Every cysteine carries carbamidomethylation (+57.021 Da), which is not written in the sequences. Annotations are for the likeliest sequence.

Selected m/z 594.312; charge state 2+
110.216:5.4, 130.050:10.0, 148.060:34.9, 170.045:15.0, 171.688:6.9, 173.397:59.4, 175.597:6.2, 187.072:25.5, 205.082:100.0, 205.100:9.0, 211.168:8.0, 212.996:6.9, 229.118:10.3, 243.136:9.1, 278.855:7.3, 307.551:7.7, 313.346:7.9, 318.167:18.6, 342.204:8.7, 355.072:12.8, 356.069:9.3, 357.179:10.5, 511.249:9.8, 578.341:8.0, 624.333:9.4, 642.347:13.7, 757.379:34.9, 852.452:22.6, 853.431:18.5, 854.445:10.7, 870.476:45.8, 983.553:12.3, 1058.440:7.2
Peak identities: 148.060 y1 +E, 205.082 y2 +G, 318.167 y3 +L, 243.136 b2 +LE, 357.179 b3 +N, 642.347 b6 +ATL, 757.379 b7 +D, 870.476 b8 +L, 983.553 b9 +L, 130.050 y1-H2O, 187.072 y2-H2O, 511.249 b5-H2O, 624.333 b6-H2O, 852.452 b8-H2O, 853.431 b8-NH3, 229.118 int. LD, 342.204 int. LDL
Possible peptides: {"LENATLDLLGE": "99%"}
PTMs: none | Chemical formula: C51H86N12O20 | Calculated monoisotopic mass: 1186.6081 Da | Species: Ferrimicrobium acidiphilum | Residues whose order the peaks leave open: L1-E2, A4-L6

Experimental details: Organism of origin: Ferrimicrobium acidiphilum DSM 19497. The sample: run type: fraction series; strain: DSM 19497; material: cells; fraction: basic reverse phase fraction 07. Digestion enzyme: trypsin. Mass spectrometer Orbitrap Fusion, fragmentation HCD.